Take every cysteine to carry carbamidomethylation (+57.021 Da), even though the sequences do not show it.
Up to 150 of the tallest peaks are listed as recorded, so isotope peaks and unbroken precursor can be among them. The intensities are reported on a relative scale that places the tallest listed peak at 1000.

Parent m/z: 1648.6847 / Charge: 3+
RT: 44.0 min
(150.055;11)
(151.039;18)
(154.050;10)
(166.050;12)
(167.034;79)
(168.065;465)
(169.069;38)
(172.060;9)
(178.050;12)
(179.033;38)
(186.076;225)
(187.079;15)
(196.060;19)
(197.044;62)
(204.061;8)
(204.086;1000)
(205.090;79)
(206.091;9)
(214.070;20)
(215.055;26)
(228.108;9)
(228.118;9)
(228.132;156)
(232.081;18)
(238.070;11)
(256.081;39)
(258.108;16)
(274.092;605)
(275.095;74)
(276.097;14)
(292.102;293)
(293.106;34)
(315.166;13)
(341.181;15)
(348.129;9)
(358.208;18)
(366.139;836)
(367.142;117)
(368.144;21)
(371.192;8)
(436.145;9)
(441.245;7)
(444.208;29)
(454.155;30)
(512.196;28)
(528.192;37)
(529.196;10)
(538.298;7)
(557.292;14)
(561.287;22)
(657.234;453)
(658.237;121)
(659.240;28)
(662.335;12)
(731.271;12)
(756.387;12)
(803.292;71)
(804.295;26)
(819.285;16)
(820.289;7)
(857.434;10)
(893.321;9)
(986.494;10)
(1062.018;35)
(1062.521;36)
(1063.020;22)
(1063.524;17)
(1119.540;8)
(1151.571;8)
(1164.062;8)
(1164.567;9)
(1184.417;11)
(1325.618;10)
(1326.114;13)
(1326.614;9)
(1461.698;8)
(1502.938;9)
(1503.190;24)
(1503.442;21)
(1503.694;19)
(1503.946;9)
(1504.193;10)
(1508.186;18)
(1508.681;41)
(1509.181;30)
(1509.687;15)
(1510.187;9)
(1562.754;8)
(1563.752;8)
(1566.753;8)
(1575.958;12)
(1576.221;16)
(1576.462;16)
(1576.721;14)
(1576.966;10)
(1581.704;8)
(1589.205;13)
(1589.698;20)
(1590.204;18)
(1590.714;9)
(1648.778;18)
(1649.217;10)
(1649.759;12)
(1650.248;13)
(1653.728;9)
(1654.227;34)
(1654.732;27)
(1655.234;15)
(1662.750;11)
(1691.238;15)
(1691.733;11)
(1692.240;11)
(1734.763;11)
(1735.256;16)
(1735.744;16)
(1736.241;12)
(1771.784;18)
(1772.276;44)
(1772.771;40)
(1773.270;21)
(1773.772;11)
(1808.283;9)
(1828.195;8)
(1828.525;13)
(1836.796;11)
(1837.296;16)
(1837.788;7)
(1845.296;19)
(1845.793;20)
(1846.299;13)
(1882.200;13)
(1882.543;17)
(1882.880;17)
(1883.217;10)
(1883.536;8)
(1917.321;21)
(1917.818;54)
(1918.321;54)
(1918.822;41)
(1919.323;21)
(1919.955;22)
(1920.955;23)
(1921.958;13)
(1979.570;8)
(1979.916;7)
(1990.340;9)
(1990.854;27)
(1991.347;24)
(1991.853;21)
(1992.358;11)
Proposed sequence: SVQEIQATFFYFTPNK plus an N-glycan near 3024 Da; its composition is open
Match probability: 0.90
Annotated peaks:
  358.208 y3
  315.166 b3
  444.208 b4
  557.292 b5
  756.387 b7
  857.434 b8
  341.181 y3-NH3
  441.245 y4-H2O
  168.065 HexNAc-2H2O oxonium
  186.076 HexNAc-H2O oxonium
  204.086 HexNAc oxonium
  274.092 NeuAc-H2O oxonium
  292.102 NeuAc oxonium
  366.139 HexHexNAc oxonium
  512.196 HexHexNAcFuc oxonium
  528.192 Hex2HexNAc oxonium
  657.234 HexHexNAcNeuAc oxonium
  1062.018 Y1++
  1325.618 Y4++
  1919.955 Y0
  228.132 int. VQ
  258.108 int. QE
  371.192 int. QEI
  169.069 HexNAc-2H2O oxonium isotope
  187.079 HexNAc-H2O oxonium isotope
  205.090 HexNAc oxonium isotope
  206.091 HexNAc oxonium 2nd isotope
  275.095 NeuAc-H2O oxonium isotope
  276.097 NeuAc-H2O oxonium 2nd isotope
  293.106 NeuAc oxonium isotope
  367.142 HexHexNAc oxonium isotope
  368.144 HexHexNAc oxonium 2nd isotope
  529.196 Hex2HexNAc oxonium isotope
  658.237 HexHexNAcNeuAc oxonium isotope
  659.240 HexHexNAcNeuAc oxonium 2nd isotope
  1062.521 Y1++ isotope
  1063.020 Y1++ 2nd isotope
  1063.524 Y1++ 3rd isotope
  1326.114 Y4++ isotope
  1326.614 Y4++ 2nd isotope
  1920.955 Y0 isotope
  1921.958 Y0 2nd isotope

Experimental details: Experimental condition: material: serum. Enzymatic digestion was performed using trypsin. The fragments were produced by HCD.